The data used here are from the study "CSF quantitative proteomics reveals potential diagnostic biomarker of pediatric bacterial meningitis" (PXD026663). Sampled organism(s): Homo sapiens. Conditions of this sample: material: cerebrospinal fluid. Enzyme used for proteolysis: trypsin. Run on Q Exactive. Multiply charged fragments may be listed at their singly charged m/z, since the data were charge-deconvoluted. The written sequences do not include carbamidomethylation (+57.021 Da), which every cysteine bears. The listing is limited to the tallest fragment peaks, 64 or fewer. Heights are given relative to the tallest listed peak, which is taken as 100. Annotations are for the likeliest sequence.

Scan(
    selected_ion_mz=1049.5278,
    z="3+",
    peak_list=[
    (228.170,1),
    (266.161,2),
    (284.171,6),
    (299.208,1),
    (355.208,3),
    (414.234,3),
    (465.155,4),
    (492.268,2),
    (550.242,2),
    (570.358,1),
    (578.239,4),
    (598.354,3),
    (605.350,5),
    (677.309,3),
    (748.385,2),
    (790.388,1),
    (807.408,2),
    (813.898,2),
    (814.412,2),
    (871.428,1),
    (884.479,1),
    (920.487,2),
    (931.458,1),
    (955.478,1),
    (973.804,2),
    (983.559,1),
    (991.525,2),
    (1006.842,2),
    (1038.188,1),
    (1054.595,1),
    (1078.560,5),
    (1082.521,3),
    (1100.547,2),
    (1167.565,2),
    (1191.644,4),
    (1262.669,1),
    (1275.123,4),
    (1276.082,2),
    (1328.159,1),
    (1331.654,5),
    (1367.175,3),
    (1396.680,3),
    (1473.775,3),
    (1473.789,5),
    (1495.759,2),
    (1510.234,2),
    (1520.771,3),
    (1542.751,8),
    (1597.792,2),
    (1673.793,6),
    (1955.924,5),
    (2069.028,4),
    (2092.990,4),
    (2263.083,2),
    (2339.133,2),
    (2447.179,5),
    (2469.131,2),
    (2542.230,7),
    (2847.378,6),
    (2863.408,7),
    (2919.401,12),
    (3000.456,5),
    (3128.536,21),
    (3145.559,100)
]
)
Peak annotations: y2 +HK at 284.171, y3 +A at 355.208, y4 +H at 492.268, y5 +L at 605.350, y7 +SD at 807.408, y8 +L at 920.487, y9 +A at 991.525, y10 +S at 1078.560, y12 +AL at 1262.669, y14 +PN at 1473.775, y16 2+ +D(na)M at 871.428, y19 +HVD at 2092.990, y20 2+ +A at 1082.521, y21 +V at 2263.083, y22 2+ +A at 1167.565, y24 2+ +TN at 1275.123, y25 2+ +L at 1331.654, y26 2+ +A at 1367.175, y28 +AD at 2919.401, y28 3+ at 973.804, b2 +KV at 228.170, b3 +A at 299.208, b4 +D at 414.234, b6 +AL at 598.354, b9 +TNA at 884.479, b10 +V at 983.559, b11 +A at 1054.595, b12 +H at 1191.644, b15 +VDD(na) at 1542.751, b16 +M at 1673.793, b19 +PNA at 1955.924, b20 +L at 2069.028, b25 at 2542.230, b26 2+ +L at 1328.159, b27 2+ +H at 1396.680, b28 +A at 2863.408, b29 +H at 3000.456, y2-H2O at 266.161, y7-NH3 at 790.388, a6 at 570.358
Call: KVADALTNAVAHVDDMPNALSALSDLHAHK and a sodium ion in place of a proton (+21.982 Da), position not fixed by the fragments
Match probability: 90%
Protein: Hemoglobin subunit alpha (HBA1, P69905) | Position in protein: 62-91 | Protein's organism: Homo sapiens